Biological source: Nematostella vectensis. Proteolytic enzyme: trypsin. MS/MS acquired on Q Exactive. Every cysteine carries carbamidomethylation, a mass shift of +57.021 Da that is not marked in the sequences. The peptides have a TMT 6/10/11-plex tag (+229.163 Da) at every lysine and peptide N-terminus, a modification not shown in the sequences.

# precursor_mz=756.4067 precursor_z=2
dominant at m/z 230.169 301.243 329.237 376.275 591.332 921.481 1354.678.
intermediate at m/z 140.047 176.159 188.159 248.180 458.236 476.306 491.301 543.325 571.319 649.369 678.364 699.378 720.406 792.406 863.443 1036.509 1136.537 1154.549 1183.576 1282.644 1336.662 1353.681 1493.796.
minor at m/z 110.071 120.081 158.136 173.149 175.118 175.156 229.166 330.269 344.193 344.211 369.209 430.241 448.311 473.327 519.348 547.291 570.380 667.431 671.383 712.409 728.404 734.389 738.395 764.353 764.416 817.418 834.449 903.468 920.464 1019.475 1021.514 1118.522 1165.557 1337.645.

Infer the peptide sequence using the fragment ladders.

Charge 2+ and m/z 756.4067 put the neutral mass of the precursor at 1510.799 Da.

y ladder (C-terminus first), start = water + proton (19.018):
y1 376.275: +357.257 = K(+229.16)
y2 491.301: +115.026 = D
y4 649.369: +158.068 = a gap, perhaps A + S, or G + T
y5 720.406: +71.037 = A
y6 834.449: +114.043 = N
y7 921.481: +87.032 = S
y8 1036.509: +115.028 = D
y9 1183.576: +147.067 = F
Gap from the last y ion to MH+: 328.23 = V with the terminal +229.16

b-ion ladder, read starting at the N-terminus, from a single proton (1.007):
b1 329.237: +328.230 = V with the terminal +229.16
b2 476.306: +147.069 = F
b3 591.332: +115.026 = D
b4 678.364: +87.032 = S
b5 792.406: +114.042 = N
b6 863.443: +71.037 = A
b7 920.464: +57.021 = G
b8 1021.514: +101.050 = T
b9 1136.537: +115.023 = D
Mass difference, last b ion to MH+ minus H2O: 357.26 = K(+229.16)

For the matched peptide, VFDSNAGTDK, the calculated mass is 1510.803 Da.

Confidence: 0.99
Fragment assignments:
ion	m/z
y1	376.275
y2	491.301
y4	649.369
y5	720.406
y6	834.449
y7	921.481
y8	1036.509
y9	1183.576
b1	329.237
b2	476.306
b3	591.332
b4	678.364
b5	792.406
b6	863.443
b7	920.464
b8	1021.514
b9	1136.537
y6-NH3	817.418
y7-H2O	903.468
y8-NH3	1019.475
y9-H2O	1165.557
b9-H2O	1118.522
a1	301.243
a2	448.311
a5	764.416
immonium F	120.081
tag ion	230.169